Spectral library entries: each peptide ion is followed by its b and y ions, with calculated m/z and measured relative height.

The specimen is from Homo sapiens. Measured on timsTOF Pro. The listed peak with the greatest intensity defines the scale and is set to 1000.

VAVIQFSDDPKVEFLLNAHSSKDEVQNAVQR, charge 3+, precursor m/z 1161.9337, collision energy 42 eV
    (511.32,554) <b5>
    (658.39,298) <b6>
    (784.89,719) <y14++>
    (788.41,958) <b14++>
    (841.91,661) <y15++>
    (975.48,744) <b9>
    (1058.52,372) <y9>
    (1062.56,958) <b19++>
    (1072.53,1000) <b10>
    (1255.16,554) <y22++>

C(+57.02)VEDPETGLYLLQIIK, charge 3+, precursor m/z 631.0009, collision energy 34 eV
    (501.34,959) <y4>
    (504.18,714) <b4>
    (601.23,786) <b5>
    (614.42,653) <y5>
    (727.51,521) <y6>
    (831.32,867) <b7>
    (888.34,551) <b8>
    (890.57,1000) <y7>
    (1001.42,877) <b9>
    (1003.66,775) <y8>
    (1060.68,204) <y9>

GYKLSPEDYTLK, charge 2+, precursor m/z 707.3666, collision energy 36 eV
    (349.19,1000) <b3>
    (462.27,617) <b4>
    (524.31,492) <y4>
    (639.33,650) <y5>
    (865.43,467) <y7>
    (890.43,750) <b8>
    (952.46,883) <y8>
    (1065.55,617) <y9>

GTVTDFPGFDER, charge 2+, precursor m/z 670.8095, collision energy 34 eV
    (258.14,37) <b3>
    (304.16,47) <y2>
    (359.19,71) <b4>
    (419.19,94) <y3>
    (474.22,72) <b5>
    (566.26,18) <y4>
    (621.29,75) <b6>
    (623.28,175) <y5>
    (718.34,25) <b7>
    (720.33,1000) <y6>
    (775.36,30) <b8>
    (867.40,365) <y7>
    (922.43,19) <b9>
    (982.43,285) <y8>
    (1037.46,17) <b10>
    (1083.47,321) <y9>
    (1166.50,29) <b11>
    (1182.54,46) <y10>

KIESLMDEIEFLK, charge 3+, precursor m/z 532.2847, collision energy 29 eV
    (260.20,1000) <y2>
    (407.27,498) <y3>
    (458.26,258) <b4>
    (536.31,413) <y4>
    (571.34,901) <b5>
    (649.39,958) <y5>
    (702.39,596) <b6>
    (778.43,305) <y6>
    (817.41,244) <b7>
    (893.46,793) <y7>
    (946.46,272) <b8>
    (1024.50,347) <y8>
    (1059.54,239) <b9>
    (1188.58,221) <b10>
    (1335.65,244) <b11>

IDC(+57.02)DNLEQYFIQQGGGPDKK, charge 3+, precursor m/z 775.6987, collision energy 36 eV
    (229.12,559) <b2>
    (504.18,691) <b4>
    (544.31,553) <y5>
    (601.33,704) <y6>
    (618.22,415) <b5>
    (658.35,625) <y7>
    (669.35,592) <y12++>
    (731.30,441) <b6>
    (733.38,704) <y13++>
    (786.41,684) <y8>
    (797.90,1000) <y14++>
    (854.44,250) <y15++>
    (911.46,895) <y16++>
    (914.47,520) <y9>
    (968.97,658) <y17++>
    (988.40,178) <b8>
    (1027.55,500) <y10>
    (1048.99,684) <y18++>
    (1106.50,901) <y19++>
    (1151.47,645) <b9>
    (1174.62,362) <y11>
    (1337.68,270) <y12>
    (1465.74,309) <y13>

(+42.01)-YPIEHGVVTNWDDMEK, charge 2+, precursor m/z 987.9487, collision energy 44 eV
    (276.16,535) <y2>
    (407.20,307) <y3>
    (522.22,1000) <y4>
    (637.25,282) <y5>
    (823.33,374) <y6>
    (937.37,490) <y7>
    (937.48,390) <b8>
    (1038.42,477) <y8>
    (1038.53,432) <b9>
    (1152.57,141) <b10>
    (1293.58,374) <y11>
    (1453.67,486) <b12>
    (1672.76,87) <y14>

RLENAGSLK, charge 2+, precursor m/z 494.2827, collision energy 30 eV
    (260.20,421) <y2>
    (270.19,283) <b2>
    (347.23,313) <y3>
    (513.28,451) <b4>
    (584.32,373) <b5>
    (641.34,219) <b6>
    (728.37,1000) <b7>
    (831.46,258) <y8>
    (841.45,708) <b8>

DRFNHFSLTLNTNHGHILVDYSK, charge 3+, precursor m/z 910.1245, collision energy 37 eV
    (397.21,387) <y3>
    (512.24,400) <y4>
    (533.25,1000) <b4>
    (584.81,956) <y10++>
    (611.30,469) <y5>
    (692.35,513) <y12++>
    (724.39,594) <y6>
    (837.47,213) <y7>
    (849.41,62) <b14++>
    (904.41,350) <b7>
    (946.45,462) <b16++>
    (1017.49,262) <b8>
    (1109.07,394) <b19++>
    (1166.58,562) <b20++>
    (1345.66,250) <b11>

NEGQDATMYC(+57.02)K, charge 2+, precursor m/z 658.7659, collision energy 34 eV
    (470.21,783) <y3>
    (544.20,934) <b5>
    (601.25,717) <y4>
    (702.29,708) <y5>
    (716.28,189) <b7>
    (773.33,557) <y6>
    (888.36,708) <y7>
    (1073.44,1000) <y9>

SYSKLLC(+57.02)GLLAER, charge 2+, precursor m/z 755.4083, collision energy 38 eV
    (466.23,281) <b4>
    (579.31,333) <b5>
    (601.37,328) <y5>
    (692.40,552) <b6>
    (818.42,1000) <y7>
    (909.45,531) <b8>
    (931.50,307) <y8>
    (1044.59,542) <y9>
    (1172.68,385) <y10>
    (1206.66,219) <b11>
    (1259.71,359) <y11>